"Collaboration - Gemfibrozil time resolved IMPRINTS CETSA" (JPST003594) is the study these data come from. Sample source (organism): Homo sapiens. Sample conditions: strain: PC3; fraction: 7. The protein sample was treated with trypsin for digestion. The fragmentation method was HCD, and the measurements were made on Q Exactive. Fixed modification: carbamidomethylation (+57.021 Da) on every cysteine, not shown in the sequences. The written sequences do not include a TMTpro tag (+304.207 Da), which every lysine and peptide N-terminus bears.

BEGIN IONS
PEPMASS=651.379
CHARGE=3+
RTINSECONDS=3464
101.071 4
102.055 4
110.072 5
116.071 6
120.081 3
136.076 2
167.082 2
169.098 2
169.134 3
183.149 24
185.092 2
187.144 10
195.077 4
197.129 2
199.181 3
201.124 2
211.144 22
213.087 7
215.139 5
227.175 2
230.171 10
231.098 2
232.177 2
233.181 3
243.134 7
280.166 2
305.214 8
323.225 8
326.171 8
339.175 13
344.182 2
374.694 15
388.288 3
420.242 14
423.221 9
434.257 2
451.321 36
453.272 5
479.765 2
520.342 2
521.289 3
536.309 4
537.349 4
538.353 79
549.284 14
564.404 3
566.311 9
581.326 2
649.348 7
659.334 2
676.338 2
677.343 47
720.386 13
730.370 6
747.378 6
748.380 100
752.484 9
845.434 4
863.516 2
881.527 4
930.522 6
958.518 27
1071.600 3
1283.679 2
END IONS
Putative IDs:
1) DEQAPLLETISK (almost certain)
Modified residues: only the fixed ones; Elemental formula: C74[13C]14H148N16[15N]4O28; Calculated mass: 1951.1123 Da; Backbone bonds with an ion: 10 of 11; Observed mass: 1951.115 Da
Fragment ions: 101.071 is Imm-Q, 102.055 is Imm-E, 169.098 is AP internal, 183.149 is PL-28 internal, 187.144 is TI-28 internal, 197.129 is TI-18 internal, 199.181 is LL-28 internal, 201.124 is IS internal, 211.144 is PL internal, 213.087 is ET-18 internal, 215.139 is TI internal, 227.175 is LL internal, 231.098 is ET internal, 243.134 is LE internal, 305.214 is whole tag, 326.171 is LET-18 internal, 344.182 is LET internal, 420.242 is b1, 451.321 is y1, 453.272 is PLLE internal, 520.342 is y2-18, 521.289 is a2, 538.353 is y2, 549.284 is b2, 649.348 is a3, 659.334 is b3-18, 677.343 is b3, 720.386 is a4, 730.370 is b4-18, 748.380 is b4, 752.484 is y4, 845.434 is b5, 863.516 is y5-18, 881.527 is y5, 930.522 is a6, 958.518 is b6, 1071.600 is b7, 1283.679 is b9-18